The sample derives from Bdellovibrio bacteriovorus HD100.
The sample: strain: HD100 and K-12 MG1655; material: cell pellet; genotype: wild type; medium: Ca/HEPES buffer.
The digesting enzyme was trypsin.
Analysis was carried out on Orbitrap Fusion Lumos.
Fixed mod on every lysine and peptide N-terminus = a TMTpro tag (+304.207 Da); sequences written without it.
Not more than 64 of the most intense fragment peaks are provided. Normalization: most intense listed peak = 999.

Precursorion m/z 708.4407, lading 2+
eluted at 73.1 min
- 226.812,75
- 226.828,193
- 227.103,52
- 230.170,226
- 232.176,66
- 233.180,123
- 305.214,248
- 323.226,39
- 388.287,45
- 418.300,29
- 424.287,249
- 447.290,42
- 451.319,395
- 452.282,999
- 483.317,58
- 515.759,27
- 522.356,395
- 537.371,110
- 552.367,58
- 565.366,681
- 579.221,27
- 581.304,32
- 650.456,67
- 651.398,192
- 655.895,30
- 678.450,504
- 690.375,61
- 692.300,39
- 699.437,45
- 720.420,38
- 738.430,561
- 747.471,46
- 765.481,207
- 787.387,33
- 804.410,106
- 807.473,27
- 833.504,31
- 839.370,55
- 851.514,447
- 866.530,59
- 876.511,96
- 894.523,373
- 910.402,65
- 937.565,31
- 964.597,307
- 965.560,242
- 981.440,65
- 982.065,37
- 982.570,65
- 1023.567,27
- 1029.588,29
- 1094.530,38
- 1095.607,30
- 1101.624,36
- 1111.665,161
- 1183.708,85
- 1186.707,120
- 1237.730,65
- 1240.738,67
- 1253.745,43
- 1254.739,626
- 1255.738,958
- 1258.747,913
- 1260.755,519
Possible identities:
1. FILSEAK (confidence 0.99)
Formula: C54[13C]14H112N10[15N]4O17
Precursor error: -0.9 ppm
Matched intensity: 54%
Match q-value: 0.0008
Protein's organism: Bdellovibrio bacteriovorus
Neutral mass: 1414.867 Da
Peak assignments:
305.214,intact tag
424.287,a1
451.319,y1
452.282,b1
522.356,y2
537.371,a2
565.366,b2
650.456,a3
651.398,y3
678.450,b3
699.437,prec-H2O^2
720.420,y4-H2O
738.430,y4
747.471,b4-H2O
765.481,b4
833.504,y5-H2O
851.514,y5
866.530,a5
876.511,b5-H2O
894.523,b5
937.565,a6
964.597,y6
965.560,b6